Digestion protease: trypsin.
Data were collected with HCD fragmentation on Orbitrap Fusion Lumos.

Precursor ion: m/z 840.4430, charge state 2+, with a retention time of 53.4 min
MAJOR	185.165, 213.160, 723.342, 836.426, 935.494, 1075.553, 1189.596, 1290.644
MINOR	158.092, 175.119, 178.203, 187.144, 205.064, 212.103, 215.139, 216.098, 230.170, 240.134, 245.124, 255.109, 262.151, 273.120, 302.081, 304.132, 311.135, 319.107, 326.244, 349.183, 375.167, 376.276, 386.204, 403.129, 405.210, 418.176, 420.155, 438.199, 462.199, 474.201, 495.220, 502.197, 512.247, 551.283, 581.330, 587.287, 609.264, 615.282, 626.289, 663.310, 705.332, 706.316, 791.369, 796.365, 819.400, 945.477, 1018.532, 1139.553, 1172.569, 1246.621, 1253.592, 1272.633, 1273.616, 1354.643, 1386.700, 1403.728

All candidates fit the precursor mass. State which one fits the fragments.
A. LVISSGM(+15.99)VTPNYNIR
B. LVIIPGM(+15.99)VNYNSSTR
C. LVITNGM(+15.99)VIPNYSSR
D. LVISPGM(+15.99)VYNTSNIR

Answer: C
Matched b and y ions: 4 for A, 4 for B, 13 for C and 4 for D.

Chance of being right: 0.99
Marked peaks: y1 +R 175.119, y2 +S 262.151, y3 +S 349.183, y4 +Y 512.247, y5 +N 626.289, y6 +P 723.342, y7 +I 836.426, y8 +V 935.494, y10 +GM(+15.99) 1139.553, y11 +N 1253.592, y12 +T 1354.643, b2 +LV 213.160, b3 +I 326.244, y1-NH3 158.092, y2-NH3 245.124, y4-NH3 495.220, y5-NH3 609.264, y6-H2O 705.332, y6-NH3 706.316, y7-NH3 819.400, y9-CH4SO 1018.532, y10-CH4SO 1075.553, y11-CH4SO 1189.596, y12-CH4SO 1290.644, y13-CH4SO 1403.728, b6-NH3 581.330, a2 185.165, internal-IT-CO 187.144, internal-GM(+15.99) 205.064, internal-PN 212.103, internal-IT 215.139, internal-TN 216.098, internal-TNG-H2O 255.109, internal-TNG 273.120, internal-GM(+15.99)V 304.132, internal-NGM(+15.99) 319.107, internal-PNY 375.167, internal-ITNG 386.204, internal-NGM(+15.99)V 418.176, internal-TNGM(+15.99) 420.155, internal-PNYS 462.199